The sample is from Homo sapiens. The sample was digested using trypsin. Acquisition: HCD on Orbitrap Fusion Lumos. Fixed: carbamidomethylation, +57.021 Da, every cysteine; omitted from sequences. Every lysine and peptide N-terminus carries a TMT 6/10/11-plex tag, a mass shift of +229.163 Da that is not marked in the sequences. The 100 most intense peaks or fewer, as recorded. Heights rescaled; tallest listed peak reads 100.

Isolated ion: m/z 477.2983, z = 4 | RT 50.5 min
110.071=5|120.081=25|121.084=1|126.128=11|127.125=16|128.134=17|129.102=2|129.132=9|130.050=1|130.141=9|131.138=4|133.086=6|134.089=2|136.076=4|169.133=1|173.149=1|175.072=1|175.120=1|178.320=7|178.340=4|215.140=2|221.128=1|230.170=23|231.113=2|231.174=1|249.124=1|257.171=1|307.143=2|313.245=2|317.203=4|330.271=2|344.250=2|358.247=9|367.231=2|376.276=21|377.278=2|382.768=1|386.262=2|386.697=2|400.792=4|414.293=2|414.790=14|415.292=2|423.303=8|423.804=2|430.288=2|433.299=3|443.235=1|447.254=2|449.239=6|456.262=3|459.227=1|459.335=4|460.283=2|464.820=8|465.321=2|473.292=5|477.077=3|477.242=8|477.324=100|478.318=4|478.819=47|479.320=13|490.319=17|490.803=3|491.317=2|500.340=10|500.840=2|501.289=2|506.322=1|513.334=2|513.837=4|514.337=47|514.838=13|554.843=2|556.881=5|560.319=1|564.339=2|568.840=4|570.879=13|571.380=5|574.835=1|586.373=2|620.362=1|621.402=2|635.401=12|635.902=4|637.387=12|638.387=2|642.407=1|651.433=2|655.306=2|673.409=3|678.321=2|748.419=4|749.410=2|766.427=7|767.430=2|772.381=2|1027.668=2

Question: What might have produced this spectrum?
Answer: KQLQAIEFNK
Est. probability: 99%

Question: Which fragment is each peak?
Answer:
mz,ion
120.081,Imm-F
121.084,Imm-F isotope
126.128,reporter
127.125,reporter
128.134,reporter
129.132,reporter
130.141,reporter
131.138,reporter
230.170,intact tag
231.174,intact tag isotope
358.247,b2 2+
376.276,y1
377.278,y1 isotope
414.790,b3 2+
415.292,b3 2+ isotope
473.292,y2-NH3
490.319,y2
514.337,b5 2+
514.838,b5 2+ isotope
570.879,b6 2+
571.380,b6 2+ isotope
620.362,y3-NH3
635.401,b7 2+
635.902,b7 2+ isotope
637.387,y3
638.387,y3 isotope
748.419,y4-H2O
749.410,y4-NH3
766.427,y4
767.430,y4 isotope
1027.668,b5